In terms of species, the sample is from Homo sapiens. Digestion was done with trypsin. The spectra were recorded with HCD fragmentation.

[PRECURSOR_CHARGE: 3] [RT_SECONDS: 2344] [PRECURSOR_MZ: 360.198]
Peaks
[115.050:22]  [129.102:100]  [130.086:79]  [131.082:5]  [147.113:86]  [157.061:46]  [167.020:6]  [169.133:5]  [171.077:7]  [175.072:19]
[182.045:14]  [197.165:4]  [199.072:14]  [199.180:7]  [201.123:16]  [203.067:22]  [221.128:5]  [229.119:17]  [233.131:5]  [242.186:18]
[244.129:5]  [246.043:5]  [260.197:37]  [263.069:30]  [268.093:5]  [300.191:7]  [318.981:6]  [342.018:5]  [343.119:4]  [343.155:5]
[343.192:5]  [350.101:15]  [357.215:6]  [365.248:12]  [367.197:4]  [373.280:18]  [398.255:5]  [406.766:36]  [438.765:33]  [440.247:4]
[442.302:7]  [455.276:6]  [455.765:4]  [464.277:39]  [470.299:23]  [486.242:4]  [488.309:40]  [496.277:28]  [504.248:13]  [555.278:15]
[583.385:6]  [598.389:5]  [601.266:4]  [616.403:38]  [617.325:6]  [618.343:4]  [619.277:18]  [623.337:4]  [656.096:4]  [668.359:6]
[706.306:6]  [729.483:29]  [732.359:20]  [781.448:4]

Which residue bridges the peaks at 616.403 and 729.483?
A residue mass of 113.084, that of leucine or isoleucine (L/I), matches the observed gap of 113.080.

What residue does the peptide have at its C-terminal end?
K, that is, lysine.

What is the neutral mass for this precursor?
Take the m/z, subtract 1.00728, multiply what remains by 3, and you get 1077.572 Da.

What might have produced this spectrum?
SDM[Oxidation]LKDIIK
Confidence in the match: confident, 99%

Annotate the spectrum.
| m/z | ion |
|---|---|
| 147.113 | y1 |
| 260.197 | y2 |
| 373.280 | y3 |
| 488.309 | y4 |
| 616.403 | y5 |
| 729.483 | y6 |
| 365.248 | y6++ |
| 438.765 | y7++ |
| 496.277 | y8++ |
| 203.067 | b2 |
| 350.101 | b3 |
| 706.306 | b6 |
| 129.102 | y1-H2O |
| 130.086 | y1-NH3 |
| 242.186 | y2-H2O |
| 470.299 | y4-H2O |
| 598.389 | y5-H2O |
| 300.191 | y5-NH3++ |
| 406.766 | y7-CH4SO++ |
| 464.277 | y8-CH4SO++ |
| 175.072 | a2 |
| 201.123 | int(DI-CO) |
| 229.119 | int(DI) |
| 244.129 | int(KD) |
| 263.069 | int(DM[Oxidation]) |
| 357.215 | int(LKD) |
| 504.248 | int(DM[Oxidation]LK) |

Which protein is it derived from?
Melanoma-associated antigen D2 (MAGED2, Q9UNF1), residues 303 to 311.